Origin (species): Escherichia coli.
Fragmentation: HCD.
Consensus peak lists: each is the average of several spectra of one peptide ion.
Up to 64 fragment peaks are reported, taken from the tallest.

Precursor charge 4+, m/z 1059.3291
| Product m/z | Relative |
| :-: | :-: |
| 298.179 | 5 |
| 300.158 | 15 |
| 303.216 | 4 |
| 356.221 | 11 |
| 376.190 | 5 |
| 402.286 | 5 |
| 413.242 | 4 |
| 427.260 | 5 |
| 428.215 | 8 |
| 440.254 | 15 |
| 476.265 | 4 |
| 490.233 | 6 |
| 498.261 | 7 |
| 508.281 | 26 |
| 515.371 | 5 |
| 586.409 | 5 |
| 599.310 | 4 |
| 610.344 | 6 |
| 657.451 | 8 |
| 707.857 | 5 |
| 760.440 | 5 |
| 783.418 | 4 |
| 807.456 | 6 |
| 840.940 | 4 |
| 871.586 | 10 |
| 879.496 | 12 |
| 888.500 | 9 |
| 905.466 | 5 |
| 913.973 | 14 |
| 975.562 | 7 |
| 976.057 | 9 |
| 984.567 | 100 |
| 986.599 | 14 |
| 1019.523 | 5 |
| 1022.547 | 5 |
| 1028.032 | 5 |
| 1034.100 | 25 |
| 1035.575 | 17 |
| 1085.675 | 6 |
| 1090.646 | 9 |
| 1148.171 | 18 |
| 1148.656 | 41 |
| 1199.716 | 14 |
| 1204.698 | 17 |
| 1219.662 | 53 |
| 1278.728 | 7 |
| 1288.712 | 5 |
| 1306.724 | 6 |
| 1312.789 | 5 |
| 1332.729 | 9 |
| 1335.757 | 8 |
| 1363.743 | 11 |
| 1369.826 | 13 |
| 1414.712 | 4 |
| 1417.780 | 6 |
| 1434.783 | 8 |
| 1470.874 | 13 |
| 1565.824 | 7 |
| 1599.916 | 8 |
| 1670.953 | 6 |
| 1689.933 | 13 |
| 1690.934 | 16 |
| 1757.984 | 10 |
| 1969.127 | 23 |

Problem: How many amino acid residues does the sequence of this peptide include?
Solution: Residues: 39.

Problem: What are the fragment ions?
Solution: 303.216 = y2+, 402.286 = y3+, 515.371 = y4+, 586.409 = y5+, 657.451 = y6+, 871.586 = y8+, 986.599 = y9+, 1085.675 = y10+, 1199.716 = y11+, 1369.826 = y13+, 1470.874 = y14+, 1599.916 = y15+, 1670.953 = y16+, 1757.984 = y17+, 879.496 = y17++, 984.567 = y19++, 1034.100 = y20++, 1090.646 = y21++, 1204.698 = y23++, 300.158 = b3+, 413.242 = b4+, 760.440 = b7+, 888.500 = b8+, 1035.575 = b9+, 1148.656 = b10+, 610.344 = b11++, 1306.724 = b12+, 1434.783 = b13+, 1565.824 = b14+, 783.418 = b14++, 913.973 = b16++, 1028.032 = b18++, 975.562 = y19-H2O++, 976.057 = y19-NH3++, 1288.712 = b12-H2O+, 905.466 = b16-NH3++, 1019.523 = b18-NH3++, 1278.728 = a12+, 298.179 = internal PIS, 376.190 = internal FLD, 476.265 = internal PHLQ, 490.233 = internal NFLD, 498.261 = internal PISAE, 599.310 = internal PISAET

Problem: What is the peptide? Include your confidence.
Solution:
* ADLLPHLQFLASQMNFLDIVPISAETGLNVDTIAAIVRK - 99%

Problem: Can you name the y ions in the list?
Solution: y2, y3, y4, y5, y6, y8, y9, y10, y11, y13, y14, y15, y16, y17, y19, y20, y21 and y23.

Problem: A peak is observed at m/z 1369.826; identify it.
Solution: mz=1369.826; ion=y13+; description=the last 13 residues (GLNVDTIAAIVRK), charge 1+